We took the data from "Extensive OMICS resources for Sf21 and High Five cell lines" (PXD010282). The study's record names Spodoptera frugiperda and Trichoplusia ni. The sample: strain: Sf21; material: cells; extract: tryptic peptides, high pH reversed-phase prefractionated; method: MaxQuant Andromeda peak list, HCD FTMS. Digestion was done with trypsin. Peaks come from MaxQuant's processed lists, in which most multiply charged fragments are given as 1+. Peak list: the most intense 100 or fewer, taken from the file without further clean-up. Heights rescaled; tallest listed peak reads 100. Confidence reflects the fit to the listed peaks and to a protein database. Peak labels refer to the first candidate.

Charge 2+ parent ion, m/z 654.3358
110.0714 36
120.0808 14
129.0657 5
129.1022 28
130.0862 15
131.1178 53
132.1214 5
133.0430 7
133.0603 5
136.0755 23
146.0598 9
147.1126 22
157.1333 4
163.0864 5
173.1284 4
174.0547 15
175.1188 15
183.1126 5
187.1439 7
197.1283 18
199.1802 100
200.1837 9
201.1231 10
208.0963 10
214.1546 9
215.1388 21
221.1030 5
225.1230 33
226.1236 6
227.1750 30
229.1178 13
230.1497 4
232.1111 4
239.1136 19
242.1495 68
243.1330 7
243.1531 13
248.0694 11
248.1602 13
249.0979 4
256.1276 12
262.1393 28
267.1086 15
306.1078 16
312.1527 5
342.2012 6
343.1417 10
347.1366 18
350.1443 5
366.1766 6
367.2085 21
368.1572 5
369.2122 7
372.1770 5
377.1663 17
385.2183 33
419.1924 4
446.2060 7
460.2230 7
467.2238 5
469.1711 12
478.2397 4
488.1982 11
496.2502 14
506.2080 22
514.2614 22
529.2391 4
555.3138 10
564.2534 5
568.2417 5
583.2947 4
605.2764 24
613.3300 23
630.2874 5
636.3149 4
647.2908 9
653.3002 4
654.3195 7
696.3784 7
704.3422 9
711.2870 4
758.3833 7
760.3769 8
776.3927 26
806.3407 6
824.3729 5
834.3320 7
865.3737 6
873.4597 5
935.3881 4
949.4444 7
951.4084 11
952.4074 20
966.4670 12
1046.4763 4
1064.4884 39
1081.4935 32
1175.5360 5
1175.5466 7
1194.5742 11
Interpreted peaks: 199.1802 a2, 110.0714 imm. H, 385.2183 y3, 1081.4935 y8, 227.1750 b2, 129.1022 y1-H2O, 776.3927 y6, 136.0755 imm. Y, 613.3300 y5, 147.1126 y1, 514.2614 y4, 367.2085 y3-H2O, 130.0862 y1-NH3, 496.2502 y4-H2O, 248.1602 y2, 469.1711 int(DW(+3.99)Y), 966.4670 y7, 1194.5742 y9, 200.1837 a2 13C, 949.4444 y7-NH3, 758.3833 y6-H2O, 366.1766 int(VEH), 342.2012 b3, 350.1443 int(EHT-H2O), 568.2417 int(DW(+3.99)YV), 368.1572 int(EHT), 467.2238 int(VEHT), 419.1924 int(LDW(+3.99)), 529.2391 int(YVEH), 230.1497 y2-H2O
Match: ILDW(+3.99)YVEHTK
Confidence: 90%
Mods: oxidation to kynurenine on W4
Formula: C61H90N14O18
Error: +1.0 ppm
Matched intensity: 40%
Bonds covered: 9 of 9
Neutral mass: 1306.657 Da
Order not fixed by the main ion series: none